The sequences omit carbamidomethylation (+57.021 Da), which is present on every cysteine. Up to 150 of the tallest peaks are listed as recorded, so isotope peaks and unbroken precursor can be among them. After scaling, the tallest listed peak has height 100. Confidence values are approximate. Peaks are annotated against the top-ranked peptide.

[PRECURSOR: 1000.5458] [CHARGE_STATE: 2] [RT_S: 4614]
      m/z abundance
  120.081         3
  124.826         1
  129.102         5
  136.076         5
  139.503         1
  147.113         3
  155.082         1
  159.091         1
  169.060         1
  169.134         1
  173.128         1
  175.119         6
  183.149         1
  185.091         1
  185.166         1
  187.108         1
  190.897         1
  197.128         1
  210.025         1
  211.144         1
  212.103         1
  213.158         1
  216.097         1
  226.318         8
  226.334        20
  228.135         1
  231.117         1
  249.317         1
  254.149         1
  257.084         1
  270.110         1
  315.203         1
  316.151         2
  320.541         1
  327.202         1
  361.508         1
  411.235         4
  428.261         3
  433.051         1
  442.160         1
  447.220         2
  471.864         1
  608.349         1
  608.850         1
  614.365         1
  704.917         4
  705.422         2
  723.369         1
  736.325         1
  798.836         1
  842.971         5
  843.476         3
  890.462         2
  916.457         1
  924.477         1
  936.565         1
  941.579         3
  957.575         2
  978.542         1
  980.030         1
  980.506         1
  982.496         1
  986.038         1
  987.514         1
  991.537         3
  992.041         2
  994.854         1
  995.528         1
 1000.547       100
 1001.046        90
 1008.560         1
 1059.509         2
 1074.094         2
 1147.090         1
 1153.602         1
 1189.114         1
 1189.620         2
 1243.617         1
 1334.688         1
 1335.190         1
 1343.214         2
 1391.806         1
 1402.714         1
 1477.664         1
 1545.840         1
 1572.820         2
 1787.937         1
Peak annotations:
  1000.55 parent^2+
  1001.05 parent^2+ isotope
  175.12 y1
  842.97 y15^2+
  411.24 y4-17
  704.92 y13^2+
  120.08 immonium F
  991.54 parent-18^2+
  941.58 y9
  428.26 y4
  843.48 y15^2+ isotope
  1572.82 b14
  705.42 y13^2+ isotope
  1059.51 b9
  992.04 parent-18^2+ isotope
  316.15 b3
  1391.81 y13-17
  187.11 b2
  254.15 VPG internal
  614.37 y6
First choice: SVEFEPVRDTLLSVPGVR - 90%
Calculated mass: 1999.0738 Da
Cleavages seen: 7 of 17
From protein: Probable proton-coupled zinc antiporter SLC30A3 (Slc30a3, Q6QIX3)
Position in protein: 299-316

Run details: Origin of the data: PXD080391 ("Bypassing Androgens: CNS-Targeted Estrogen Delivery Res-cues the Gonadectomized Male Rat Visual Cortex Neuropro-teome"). Sample: Rattus norvegicus. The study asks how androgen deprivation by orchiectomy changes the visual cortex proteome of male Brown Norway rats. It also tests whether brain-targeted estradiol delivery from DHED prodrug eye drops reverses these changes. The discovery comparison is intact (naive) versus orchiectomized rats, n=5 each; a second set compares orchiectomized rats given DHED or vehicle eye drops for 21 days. Experimental condition: strain: Brown Norway; material: visual cortex; treatment: orchiectomy. The sample was digested using trypsin. Which instrument? Orbitrap Exploris 480.